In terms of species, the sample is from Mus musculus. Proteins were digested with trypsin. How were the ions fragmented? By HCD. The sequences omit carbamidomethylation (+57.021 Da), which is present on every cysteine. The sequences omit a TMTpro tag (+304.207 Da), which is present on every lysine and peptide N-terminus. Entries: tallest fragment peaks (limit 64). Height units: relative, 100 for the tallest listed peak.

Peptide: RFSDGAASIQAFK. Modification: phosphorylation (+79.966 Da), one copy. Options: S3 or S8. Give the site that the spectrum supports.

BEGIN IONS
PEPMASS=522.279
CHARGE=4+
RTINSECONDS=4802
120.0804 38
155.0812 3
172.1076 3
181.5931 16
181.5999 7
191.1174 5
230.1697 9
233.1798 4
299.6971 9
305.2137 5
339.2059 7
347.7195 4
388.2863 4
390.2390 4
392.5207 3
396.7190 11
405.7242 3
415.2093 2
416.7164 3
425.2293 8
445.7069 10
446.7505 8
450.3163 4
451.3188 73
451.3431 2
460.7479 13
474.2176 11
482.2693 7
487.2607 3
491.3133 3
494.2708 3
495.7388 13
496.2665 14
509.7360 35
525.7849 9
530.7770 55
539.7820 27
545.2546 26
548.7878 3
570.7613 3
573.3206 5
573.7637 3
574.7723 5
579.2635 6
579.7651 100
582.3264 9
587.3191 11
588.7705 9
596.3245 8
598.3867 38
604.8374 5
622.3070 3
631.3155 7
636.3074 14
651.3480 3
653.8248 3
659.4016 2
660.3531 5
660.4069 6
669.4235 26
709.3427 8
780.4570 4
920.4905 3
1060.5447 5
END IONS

Compatible with b5²⁺ at 474.2176, b6²⁺ at 509.7360 and b7²⁺ at 545.2546: S3. Not compatible: S8. The modification is assigned to S3: RFS[Phospho]DGAASIQAFK.

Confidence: secure
Fragment annotation:
451.3188	y1
598.3867	y2
299.6971	y2²⁺
669.4235	y3
445.7069	b4²⁺
474.2176	b5²⁺
509.7360	b6²⁺
545.2546	b7²⁺
588.7705	b8²⁺
709.3427	b10²⁺
780.4570	y4-NH3
339.2059	b3-H3PO4²⁺
396.7190	b4-H3PO4²⁺
425.2293	b5-H3PO4²⁺
920.4905	b6-H3PO4
460.7479	b6-H3PO4²⁺
496.2665	b7-H3PO4²⁺
539.7820	b8-H3PO4²⁺
579.7651	b8-H2O²⁺
596.3245	b9-H3PO4²⁺
636.3074	b9-H2O²⁺
660.3531	b10-H3PO4²⁺
120.0804	imm F
305.2137	tag ion